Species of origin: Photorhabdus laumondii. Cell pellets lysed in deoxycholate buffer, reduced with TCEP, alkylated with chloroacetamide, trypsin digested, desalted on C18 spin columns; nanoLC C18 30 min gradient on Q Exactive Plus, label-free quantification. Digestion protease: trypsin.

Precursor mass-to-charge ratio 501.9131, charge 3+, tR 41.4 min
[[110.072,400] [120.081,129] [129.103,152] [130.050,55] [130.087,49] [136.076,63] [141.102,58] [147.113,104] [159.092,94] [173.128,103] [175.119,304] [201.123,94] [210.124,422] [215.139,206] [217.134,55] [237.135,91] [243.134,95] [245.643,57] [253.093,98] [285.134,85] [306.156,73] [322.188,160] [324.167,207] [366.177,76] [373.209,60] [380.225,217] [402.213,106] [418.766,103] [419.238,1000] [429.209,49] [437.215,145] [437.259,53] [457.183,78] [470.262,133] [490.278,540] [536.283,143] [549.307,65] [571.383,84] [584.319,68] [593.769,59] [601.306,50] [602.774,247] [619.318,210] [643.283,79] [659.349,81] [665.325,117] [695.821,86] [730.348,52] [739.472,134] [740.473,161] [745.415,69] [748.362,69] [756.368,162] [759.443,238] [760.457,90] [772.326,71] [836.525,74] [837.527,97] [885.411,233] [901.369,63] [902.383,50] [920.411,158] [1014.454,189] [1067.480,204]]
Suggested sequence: LSVHFGDEEAPFR, probability 99%
PTMs: none
Mass error: +1.4 ppm
Cleavages seen: 11 of 12
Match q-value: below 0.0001
Protein: ABC-type dipeptide transporter (dppD, A0A6L9JQ09)
Position in protein: 9-21
Taxon: Photorhabdus laumondii
Precursor neutral mass: 1502.717 Da
Order not shown by the fragments: G6-D7
Fragment annotation:
110.072 immonium H
120.081 immonium F
173.128 a2
175.119 y1
201.123 b2
210.124 y3++
237.135 internal VH
245.643 y4++
285.134 internal HF
306.156 internal SVH-H2O
322.188 y2
324.167 internal SVH
402.213 y3-NH3
419.238 y3
457.183 internal HFGD
490.278 y4
584.319 b5
593.769 y10-H2O++
601.306 y5-H2O
602.774 y10++
619.318 y5
695.821 y12++
730.348 y6-H2O
748.362 y6
756.368 b7
885.411 b8
920.411 y8
1014.454 b9
1067.480 y9
Likely co-fragmented peptide: HDLAVEPPAPTILK/3 at m/z 500.95, with y1 147.113, b2 253.093, b3 366.177, b4 437.215, b5 536.283, y5 571.383, b6 665.325, y7 739.472, y8 836.525